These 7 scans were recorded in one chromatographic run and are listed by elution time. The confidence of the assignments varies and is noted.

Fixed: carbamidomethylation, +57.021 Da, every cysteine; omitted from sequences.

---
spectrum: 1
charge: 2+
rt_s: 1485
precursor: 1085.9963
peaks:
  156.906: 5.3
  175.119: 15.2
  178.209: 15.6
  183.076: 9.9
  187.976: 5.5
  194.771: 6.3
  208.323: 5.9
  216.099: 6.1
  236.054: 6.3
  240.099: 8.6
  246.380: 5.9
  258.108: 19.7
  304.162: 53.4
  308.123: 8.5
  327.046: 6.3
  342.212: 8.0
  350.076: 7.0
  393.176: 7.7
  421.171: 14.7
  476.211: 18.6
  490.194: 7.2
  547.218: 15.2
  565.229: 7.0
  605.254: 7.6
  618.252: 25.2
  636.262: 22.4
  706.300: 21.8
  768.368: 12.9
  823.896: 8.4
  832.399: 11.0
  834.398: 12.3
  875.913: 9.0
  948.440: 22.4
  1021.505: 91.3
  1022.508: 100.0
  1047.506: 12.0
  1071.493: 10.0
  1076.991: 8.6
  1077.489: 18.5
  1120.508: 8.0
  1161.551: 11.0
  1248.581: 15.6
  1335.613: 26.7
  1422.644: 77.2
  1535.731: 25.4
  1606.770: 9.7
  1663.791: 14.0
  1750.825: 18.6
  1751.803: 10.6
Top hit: [+42.0106]-SAGYSGAISSSNVNKTEGDER
Posterior probability: 85%
Alternative assignments: nothing close
Modified residues: acetylation on the N-terminus | Theoretical neutral mass: 2169.9774 Da
Explained peaks: y1 (175.119), y2 (304.162), y4 (476.211), y5 (605.254), y6 (706.300), y7 (834.398), y8 (948.440), y9 (1047.506), y10 (1161.551), y11 (1248.581), y12 (1335.613), y13 (1422.644), y14 (1535.731), y14^2+ (768.368), y15 (1606.770), y16 (1663.791), y16^2+ (832.399), y17 (1750.825), y17^2+ (875.913), b3 (258.108), b4 (421.171), b6 (565.229), b7 (636.262), b2-H2O (183.076), b3-H2O (240.099), b5-H2O (490.194), b6-H2O (547.218), b7-H2O (618.252), a4 (393.176), precursor-H2O^2+ (1076.991), precursor-NH3^2+ (1077.489), SGA internal (216.099), GYS internal (308.123), VNK internal (342.212)

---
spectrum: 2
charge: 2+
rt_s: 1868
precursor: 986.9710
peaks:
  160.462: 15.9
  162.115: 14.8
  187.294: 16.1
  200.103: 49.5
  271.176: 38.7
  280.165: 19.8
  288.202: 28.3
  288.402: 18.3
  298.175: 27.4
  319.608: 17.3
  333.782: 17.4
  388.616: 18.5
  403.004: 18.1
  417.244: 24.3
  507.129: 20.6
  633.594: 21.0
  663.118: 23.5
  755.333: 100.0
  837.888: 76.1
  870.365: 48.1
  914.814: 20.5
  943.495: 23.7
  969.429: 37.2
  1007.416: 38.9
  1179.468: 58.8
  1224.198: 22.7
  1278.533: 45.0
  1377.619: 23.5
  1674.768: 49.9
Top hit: AAGVPSIVVGDHN[+0.9840]YGEGSSR
Posterior probability: 90%
Alternative assignments: nothing close
Modified residues: deamidation on N13 | Theoretical neutral mass: 1971.9286 Da
Explained peaks: y7 (755.333), y8 (870.365), y9 (1007.416), y11 (1179.468), y12 (1278.533), y16 (1674.768), y16^2+ (837.888), b3 (200.103), PSI-H2O internal (280.165), PSI internal (298.175)

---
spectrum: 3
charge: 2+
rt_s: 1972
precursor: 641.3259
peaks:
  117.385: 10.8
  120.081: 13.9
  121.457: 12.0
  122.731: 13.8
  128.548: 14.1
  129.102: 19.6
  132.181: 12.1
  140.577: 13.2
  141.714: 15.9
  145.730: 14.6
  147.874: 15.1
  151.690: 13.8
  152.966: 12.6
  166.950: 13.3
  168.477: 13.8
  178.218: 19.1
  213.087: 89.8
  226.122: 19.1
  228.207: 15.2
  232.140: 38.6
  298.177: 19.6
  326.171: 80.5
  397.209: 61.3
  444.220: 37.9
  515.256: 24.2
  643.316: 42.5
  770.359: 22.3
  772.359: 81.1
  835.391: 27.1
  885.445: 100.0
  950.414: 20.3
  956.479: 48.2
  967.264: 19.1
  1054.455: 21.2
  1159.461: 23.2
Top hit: [+26.0157]-EGLALEQAPDGR
Posterior probability: 90%
Alternative assignments: nothing close
Modified residues: an acetaldehyde adduct on the N-terminus | Theoretical neutral mass: 1280.6361 Da
Explained peaks: y2 (232.140), y4 (444.220), y5 (515.256), y6 (643.316), y7 (772.359), y8 (885.445), y9 (956.479), b2 (213.087), b3 (326.171), b4 (397.209), a3 (298.177)

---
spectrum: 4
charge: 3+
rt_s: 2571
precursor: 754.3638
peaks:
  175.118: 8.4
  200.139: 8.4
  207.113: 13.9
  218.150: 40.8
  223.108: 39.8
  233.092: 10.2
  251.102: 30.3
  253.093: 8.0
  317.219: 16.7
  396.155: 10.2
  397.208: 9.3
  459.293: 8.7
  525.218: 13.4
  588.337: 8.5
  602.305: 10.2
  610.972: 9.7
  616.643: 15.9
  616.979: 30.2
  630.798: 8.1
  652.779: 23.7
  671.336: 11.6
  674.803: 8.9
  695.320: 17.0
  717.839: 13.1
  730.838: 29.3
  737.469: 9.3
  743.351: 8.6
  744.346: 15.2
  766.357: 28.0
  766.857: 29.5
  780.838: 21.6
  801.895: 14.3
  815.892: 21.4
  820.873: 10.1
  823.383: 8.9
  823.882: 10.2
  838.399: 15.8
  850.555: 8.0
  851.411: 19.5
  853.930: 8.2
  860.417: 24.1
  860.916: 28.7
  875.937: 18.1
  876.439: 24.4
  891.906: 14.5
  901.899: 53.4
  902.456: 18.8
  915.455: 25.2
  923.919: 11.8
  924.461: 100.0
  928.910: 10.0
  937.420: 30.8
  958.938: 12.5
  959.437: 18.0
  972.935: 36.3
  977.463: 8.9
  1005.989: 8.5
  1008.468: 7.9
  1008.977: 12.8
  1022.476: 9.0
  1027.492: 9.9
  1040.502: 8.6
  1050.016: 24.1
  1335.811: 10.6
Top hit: YSYPGIEQTLNAANLEAAVAK with a calcium ion in place of two protons (+37.947 Da); the site is not settled
Posterior probability: 40%
Alternative assignments: nothing close
Explained peaks: y2 (218.150), y3 (317.219), y5 (459.293), y6 (588.337), y17^2+ (875.937), y18^2+ (924.461), y18^3+ (616.643), y19^2+ (1005.989), b2 (251.102), y2-H2O (200.139), y18-H2O^2+ (915.455), y20-H2O^2+ (1040.502), b2-H2O (233.092), b3-H2O (396.155), a2 (223.108), y18^3+ isotope (616.979), y17^2+ isotope (876.439)

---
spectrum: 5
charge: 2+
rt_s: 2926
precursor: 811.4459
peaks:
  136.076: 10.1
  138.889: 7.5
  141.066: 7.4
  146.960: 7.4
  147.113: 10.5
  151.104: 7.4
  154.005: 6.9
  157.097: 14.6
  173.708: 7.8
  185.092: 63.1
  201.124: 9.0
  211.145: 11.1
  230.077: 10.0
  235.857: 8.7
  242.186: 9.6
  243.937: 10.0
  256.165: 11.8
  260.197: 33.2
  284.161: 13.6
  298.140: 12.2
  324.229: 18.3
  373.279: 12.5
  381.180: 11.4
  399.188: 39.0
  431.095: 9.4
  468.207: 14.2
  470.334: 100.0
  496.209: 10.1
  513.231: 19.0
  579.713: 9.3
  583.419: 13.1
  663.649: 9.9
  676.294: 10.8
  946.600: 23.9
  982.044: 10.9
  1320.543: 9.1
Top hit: [+26.0157]-TGVDNYTVYLPLLK
Posterior probability: 90%
Alternative assignments: nothing close
Modified residues: an acetaldehyde adduct on the N-terminus | Theoretical neutral mass: 1620.8763 Da
Explained peaks: y1 (147.113), y2 (260.197), y3 (373.279), y4 (470.334), y5 (583.419), y8 (946.600), b2 (185.092), b3 (284.161), b4 (399.188), b5 (513.231), b6 (676.294), y2-H2O (242.186), b4-H2O (381.180), b5-NH3 (496.209), a2 (157.097), a3 (256.165), TV internal (201.124), LP internal (211.145), DN internal (230.077), LPL internal (324.229), imm(Y) (136.076)

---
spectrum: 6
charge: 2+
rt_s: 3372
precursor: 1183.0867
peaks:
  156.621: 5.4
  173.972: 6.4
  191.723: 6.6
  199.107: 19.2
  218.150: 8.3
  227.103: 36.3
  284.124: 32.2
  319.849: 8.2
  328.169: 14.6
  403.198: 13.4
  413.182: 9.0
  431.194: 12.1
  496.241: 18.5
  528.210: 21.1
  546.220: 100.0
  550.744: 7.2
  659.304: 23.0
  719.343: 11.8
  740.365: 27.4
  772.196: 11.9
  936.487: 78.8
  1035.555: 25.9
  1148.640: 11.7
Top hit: [+26.0157]-EAGFDIIDGDSAIVPVMLYDAK
Posterior probability: 90%
Alternative assignments: nothing close
Modified residues: an acetaldehyde adduct on the N-terminus | Theoretical neutral mass: 2364.1559 Da
Explained peaks: y2 (218.150), y4 (496.241), y6 (740.365), y8 (936.487), y9 (1035.555), y10 (1148.640), b2 (227.103), b3 (284.124), b4 (431.194), b5 (546.220), b6 (659.304), b4-H2O (413.182), b5-H2O (528.210), a2 (199.107), a4 (403.198), PVM internal (328.169), PVMLYD internal (719.343)

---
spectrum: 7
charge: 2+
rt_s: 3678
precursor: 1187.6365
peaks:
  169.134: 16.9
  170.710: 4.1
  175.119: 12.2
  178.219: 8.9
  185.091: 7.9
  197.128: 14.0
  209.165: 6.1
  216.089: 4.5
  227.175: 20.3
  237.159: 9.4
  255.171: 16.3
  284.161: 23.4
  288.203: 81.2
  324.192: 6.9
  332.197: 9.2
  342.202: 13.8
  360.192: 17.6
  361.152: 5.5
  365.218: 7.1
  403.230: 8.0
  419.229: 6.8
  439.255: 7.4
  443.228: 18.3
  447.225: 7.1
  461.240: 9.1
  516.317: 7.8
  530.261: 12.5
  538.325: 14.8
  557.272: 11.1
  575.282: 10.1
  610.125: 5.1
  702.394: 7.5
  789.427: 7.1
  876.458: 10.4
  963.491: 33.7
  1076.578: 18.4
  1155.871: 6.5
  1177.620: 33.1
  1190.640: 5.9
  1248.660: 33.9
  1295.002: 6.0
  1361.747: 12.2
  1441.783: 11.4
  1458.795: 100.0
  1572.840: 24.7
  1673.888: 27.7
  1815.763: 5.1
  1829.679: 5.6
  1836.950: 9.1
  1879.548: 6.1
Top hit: [+42.0106]-IVSPVYTNPIATISSSWLDIR
Posterior probability: 85%
Alternative assignments: nothing close
Modified residues: acetylation on the N-terminus | Theoretical neutral mass: 2373.2580 Da
Explained peaks: y1 (175.119), y2 (288.203), y3 (403.230), y4 (516.317), y5 (702.394), y6 (789.427), y7 (876.458), y8 (963.491), y9 (1076.578), y10 (1177.620), y11 (1248.660), y12 (1361.747), y13 (1458.795), y14 (1572.840), y15 (1673.888), y16 (1836.950), b2 (255.171), b3 (342.202), b4 (439.255), b5 (538.325), b2-H2O (237.159), b3-H2O (324.192), a2 (227.175), PV-CO internal (169.134), SP internal (185.091), PV internal (197.128), VSP internal (284.161), PVY internal (360.192), SSW internal (361.152), SPVY internal (447.225), PVYT internal (461.240), PVYTN internal (575.282)

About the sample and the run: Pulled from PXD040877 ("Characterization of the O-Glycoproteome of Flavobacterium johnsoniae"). The sample originates from Flavobacterium johnsoniae UW101. The sample: strain: UW101; extract: SDS-PAGE gel bands, trypsin digest. For digestion, trypsin was used. Instrument used: Orbitrap Fusion Lumos.